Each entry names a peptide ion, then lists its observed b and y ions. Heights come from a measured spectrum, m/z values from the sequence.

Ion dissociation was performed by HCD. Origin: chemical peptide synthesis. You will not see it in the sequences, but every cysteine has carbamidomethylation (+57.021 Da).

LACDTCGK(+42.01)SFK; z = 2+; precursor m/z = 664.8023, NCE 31
147.113,31 y1
185.128,33 b2
294.181,17 y2
345.159,12 b3
381.213,40 y3
460.186,4 b4
551.319,11 y4
561.234,3 b5
572.742,32 y9²⁺
608.340,100 y5
768.371,49 y6
869.419,72 y7
984.445,75 y8
1144.476,64 y9

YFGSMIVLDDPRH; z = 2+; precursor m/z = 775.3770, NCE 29
156.077,23 y1
311.139,12 b2
368.160,4 b3
409.231,100 y3
455.193,4 b4
524.258,6 y4
586.233,7 b5
620.311,3 y11²⁺
639.284,9 y5
693.845,3 y12²⁺
699.317,5 b6
752.369,24 y6
851.437,34 y7
964.521,19 y8
1095.562,9 y9
1182.594,3 y10
1239.615,19 y11
1394.677,3 b12

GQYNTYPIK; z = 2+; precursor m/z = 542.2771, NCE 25
147.113,13 y1
186.087,80 b2
260.197,3 y2
349.151,8 b3
357.250,43 y3
449.737,7 y7²⁺
463.194,2 b4
513.766,2 y8²⁺
520.313,15 y4
564.241,3 b5
621.361,15 y5
727.305,3 b6
735.404,35 y6
898.467,100 y7
937.441,1 b8

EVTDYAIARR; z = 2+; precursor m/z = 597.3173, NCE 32
175.119,24 y1
229.118,11 b2
293.693,2 y5²⁺
330.166,2 b3
331.220,1 y2
375.224,100 y6²⁺
402.257,4 y3
432.738,5 y7²⁺
445.193,2 b4
483.262,17 y8²⁺
515.341,4 y4
532.796,19 y9²⁺
586.378,8 y5
608.256,2 b5
679.293,2 b6
749.442,5 y6
864.469,6 y7
965.516,9 y8
1019.516,8 b9

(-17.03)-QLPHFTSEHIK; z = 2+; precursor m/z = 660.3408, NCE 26
147.113,15 y1
260.197,18 y2
322.176,3 b3
397.256,11 y3
459.235,28 b4
499.756,8 y8²⁺
526.298,3 y4
530.746,71 b9²⁺
548.283,100 y9²⁺
587.288,26 b10²⁺
606.303,20 b5
613.330,12 y5
707.351,8 b6
714.378,34 y6
794.383,2 b7
861.446,30 y7
923.426,14 b8
998.505,8 y8
1060.485,19 b9
1095.558,1 y9
1173.569,8 b10

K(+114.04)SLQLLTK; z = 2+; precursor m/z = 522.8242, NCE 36
147.113,52 y1
248.160,90 y2
286.164,1 b4²⁺
330.177,11 b2
358.239,1 y6²⁺
361.245,45 y3
443.261,15 b3
474.329,38 y4
571.320,15 b4
602.387,24 y5
684.404,23 b5
715.471,68 y6
797.488,6 b6
802.503,100 y7
898.536,1 b7

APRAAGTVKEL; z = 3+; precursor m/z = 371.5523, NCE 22
132.102,8 y1
169.097,1 b2
198.621,4 b4²⁺
234.140,10 b5²⁺
244.658,5 y4²⁺
261.145,2 y2
262.651,4 b6²⁺
295.181,9 y5²⁺
313.174,4 b7²⁺
323.692,2 y6²⁺
325.198,2 b3
389.239,24 y3
396.235,10 b4
426.756,1 b9²⁺
467.272,15 b5
472.780,12 y9²⁺
488.308,27 y4
491.277,25 b10²⁺
521.306,100 y10²⁺
524.294,20 b6
589.356,7 y5
625.342,10 b7
646.377,13 y6
724.410,6 b8

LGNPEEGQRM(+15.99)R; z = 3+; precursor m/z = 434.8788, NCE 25
171.113,12 b2
285.156,9 b3
332.171,3 y5²⁺
396.693,3 y6²⁺
461.214,3 y7²⁺
509.740,91 y8²⁺
566.762,40 y9²⁺
595.273,100 y10²⁺

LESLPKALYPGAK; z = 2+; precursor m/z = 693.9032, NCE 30
147.113,14 y1
218.150,5 y2
243.134,37 b2
275.171,4 y3
330.166,55 b3
372.224,60 y4
424.255,2 y8²⁺
443.250,5 b4
472.782,40 y9²⁺
529.324,8 y10²⁺
535.287,13 y5
572.840,31 y11²⁺
637.361,11 y12²⁺
648.372,7 y6
719.409,17 y7
739.435,3 b7
847.504,8 y8
852.519,5 b8
944.556,100 y9
1015.582,13 b9
1057.641,4 y10
1144.672,20 y11
1169.656,2 b11
1240.694,3 b12

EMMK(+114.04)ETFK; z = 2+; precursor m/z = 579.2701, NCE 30
147.113,56 y1
261.090,26 b2
294.181,28 y2
383.708,5 y5²⁺
395.229,38 y3
449.229,35 y6²⁺
514.749,21 y7²⁺
524.271,62 y4
766.409,71 y5
897.450,100 y6
1028.490,7 y7

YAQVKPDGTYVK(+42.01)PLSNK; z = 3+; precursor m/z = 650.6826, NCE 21
235.108,16 b2
261.156,4 y2
279.666,11 y5²⁺
348.188,7 y3
363.166,11 b3
364.719,15 y6²⁺
414.253,20 y7²⁺
462.235,7 b4
480.743,6 b9²⁺
495.785,21 y8²⁺
546.308,1 y9²⁺
558.325,100 y5
562.275,21 b10²⁺
590.330,4 b5
611.809,12 b11²⁺
680.859,4 y12²⁺
696.862,37 b12²⁺
728.430,46 y6
744.906,13 y13²⁺
794.441,25 y14²⁺
801.930,3 b14²⁺
802.409,2 b7
827.499,33 y7
858.470,42 y15²⁺
893.989,15 y16²⁺
960.479,20 b9
990.562,8 y8
1123.542,19 b10
1222.610,10 b11
1392.716,5 b12

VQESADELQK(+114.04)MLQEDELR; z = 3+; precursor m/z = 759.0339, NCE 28
175.119,14 y1
228.134,100 b2
288.203,16 y2
357.177,24 b3
395.190,3 y6²⁺
417.246,15 y3
444.209,4 b4
451.733,3 y7²⁺
515.246,3 b5
532.273,26 y4
621.802,7 b10²⁺
630.273,4 b6
638.322,21 y9²⁺
661.315,51 y5
687.322,2 b11²⁺
702.351,12 y10²⁺
743.864,1 b12²⁺
758.893,24 y11²⁺
789.374,85 y6
823.414,11 y12²⁺
872.400,8 b8
880.928,16 y13²⁺
902.458,73 y7
916.446,17 y14²⁺
959.962,38 y15²⁺
1000.458,7 b9
1024.484,85 y16²⁺
1033.498,69 y8
1088.513,4 y17²⁺
1242.596,2 b10
1275.636,32 y9
1373.637,1 b11
1403.695,15 y10
1516.779,5 y11
1645.821,2 y12

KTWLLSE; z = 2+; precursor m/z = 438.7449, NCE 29
148.060,57 y1
230.150,5 b2
235.092,100 y2
348.177,7 y3
365.218,2 b6²⁺
416.229,4 b3
461.261,1 y4
529.313,29 b4
642.397,36 b5
729.429,9 b6